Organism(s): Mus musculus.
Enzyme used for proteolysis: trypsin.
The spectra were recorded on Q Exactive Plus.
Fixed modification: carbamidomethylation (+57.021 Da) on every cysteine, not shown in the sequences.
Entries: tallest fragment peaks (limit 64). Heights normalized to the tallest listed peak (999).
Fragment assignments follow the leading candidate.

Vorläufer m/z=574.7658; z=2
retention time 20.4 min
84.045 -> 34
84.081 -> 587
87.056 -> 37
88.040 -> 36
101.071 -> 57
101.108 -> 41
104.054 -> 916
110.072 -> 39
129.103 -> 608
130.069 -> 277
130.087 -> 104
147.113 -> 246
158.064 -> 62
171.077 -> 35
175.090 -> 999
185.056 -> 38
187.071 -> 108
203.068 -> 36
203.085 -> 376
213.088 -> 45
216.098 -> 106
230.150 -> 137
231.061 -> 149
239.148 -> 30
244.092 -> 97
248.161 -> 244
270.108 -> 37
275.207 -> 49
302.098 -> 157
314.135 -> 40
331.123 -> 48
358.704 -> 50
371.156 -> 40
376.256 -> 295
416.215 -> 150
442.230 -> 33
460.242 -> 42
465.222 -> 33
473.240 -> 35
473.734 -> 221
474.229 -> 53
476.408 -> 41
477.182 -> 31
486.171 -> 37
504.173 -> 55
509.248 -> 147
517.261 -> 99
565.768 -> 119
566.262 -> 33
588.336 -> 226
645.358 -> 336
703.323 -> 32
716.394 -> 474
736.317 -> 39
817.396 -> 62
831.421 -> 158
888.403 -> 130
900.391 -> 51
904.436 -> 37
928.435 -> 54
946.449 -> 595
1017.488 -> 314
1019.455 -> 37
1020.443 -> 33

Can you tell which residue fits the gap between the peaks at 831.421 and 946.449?
The peaks are 115.028 apart, matching asparagine (N) with deamidation with residue mass 115.027.

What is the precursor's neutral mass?
The value is 1147.517 Da, the product of (m/z − 1.00728) and 2.

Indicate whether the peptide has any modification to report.
Yes, record deamidation on N3.

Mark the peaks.
y1 +K at 147.113 | y2 +K at 275.207 | y3 +T at 376.256 | y5 +PD at 588.336 | y6 +G at 645.358 | y7 +A at 716.394 | y7++ at 358.704 | y8 +D at 831.421 | y8++ at 416.215 | y9 +N(+0.98) at 946.449 | y10 +A at 1017.488 | y10++ at 509.248 | b2 +MA at 203.085 | b5 +N(+0.98)DA at 504.173 | y1-H2O at 129.103 | y1-NH3 at 130.087 | y9-H2O at 928.435 | b5-H2O at 486.171 | a2 at 175.090 | precursor-H2O++ at 565.768 | AN(+0.98) internal at 187.071 | N(+0.98)D-CO internal at 203.068 | PD internal at 213.088 | TK internal at 230.150 | N(+0.98)D internal at 231.061 | DAG internal at 244.092 | GPD internal at 270.108 | AN(+0.98)D internal at 302.098 | PDT internal at 314.135 | GPDT internal at 371.156 | PDTK internal at 442.230 | imm. K-NH3 at 84.081 | imm. D at 88.040 | imm. K at 101.108 | imm. M at 104.054

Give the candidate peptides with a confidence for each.
MAN(+0.98)DAGPDTKK
Match probability: 99%

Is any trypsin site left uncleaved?
1 missed, following K10.

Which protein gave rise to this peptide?
ATP-dependent RNA helicase DDX18 (Ddx18, Q8K363), residues 118 to 128.

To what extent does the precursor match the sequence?
Theory gives m/z 574.7662; the error is then -0.8 ppm.